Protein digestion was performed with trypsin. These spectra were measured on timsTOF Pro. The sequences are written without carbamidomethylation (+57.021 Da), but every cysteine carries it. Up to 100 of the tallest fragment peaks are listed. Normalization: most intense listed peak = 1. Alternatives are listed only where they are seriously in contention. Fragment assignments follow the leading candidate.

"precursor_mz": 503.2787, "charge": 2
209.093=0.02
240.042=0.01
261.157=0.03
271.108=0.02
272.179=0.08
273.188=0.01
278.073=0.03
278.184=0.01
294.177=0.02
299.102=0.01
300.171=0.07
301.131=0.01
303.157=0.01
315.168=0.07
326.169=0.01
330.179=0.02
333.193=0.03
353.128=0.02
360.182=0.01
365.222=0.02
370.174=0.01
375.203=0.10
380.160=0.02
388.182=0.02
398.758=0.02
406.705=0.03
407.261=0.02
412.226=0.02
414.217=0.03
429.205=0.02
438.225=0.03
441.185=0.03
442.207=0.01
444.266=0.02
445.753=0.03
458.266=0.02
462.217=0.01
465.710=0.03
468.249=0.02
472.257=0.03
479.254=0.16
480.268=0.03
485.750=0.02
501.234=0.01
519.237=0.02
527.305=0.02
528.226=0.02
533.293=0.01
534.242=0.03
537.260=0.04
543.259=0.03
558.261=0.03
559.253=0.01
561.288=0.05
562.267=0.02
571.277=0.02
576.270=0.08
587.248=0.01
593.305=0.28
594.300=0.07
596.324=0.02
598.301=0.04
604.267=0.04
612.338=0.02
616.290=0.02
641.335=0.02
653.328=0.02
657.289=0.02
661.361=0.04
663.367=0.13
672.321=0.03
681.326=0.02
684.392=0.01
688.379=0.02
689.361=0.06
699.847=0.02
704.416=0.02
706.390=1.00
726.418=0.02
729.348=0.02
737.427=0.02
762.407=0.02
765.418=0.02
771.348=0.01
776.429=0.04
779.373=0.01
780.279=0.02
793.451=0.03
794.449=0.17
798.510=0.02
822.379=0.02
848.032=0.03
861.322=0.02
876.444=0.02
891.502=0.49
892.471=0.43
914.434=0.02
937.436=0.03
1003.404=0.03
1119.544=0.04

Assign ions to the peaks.
y(2) at 261.157, a(2) at 272.179, b(2) at 300.171, y(3)-NH3 at 315.168, LNF internal at 375.203, WLN internal at 414.217, y(7)-NH3++ at 438.225, y(5) at 593.305, y(6)-NH3 at 689.361, y(6) at 706.390, y(7) at 892.471

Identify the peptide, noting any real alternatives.
IWLNFANK
Assignment confidence: almost certain

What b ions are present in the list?
b2.

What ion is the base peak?
The ion y(6) gives the peak at m/z 706.390; it corresponds to the last 6 residues (LNFANK), charge 1+.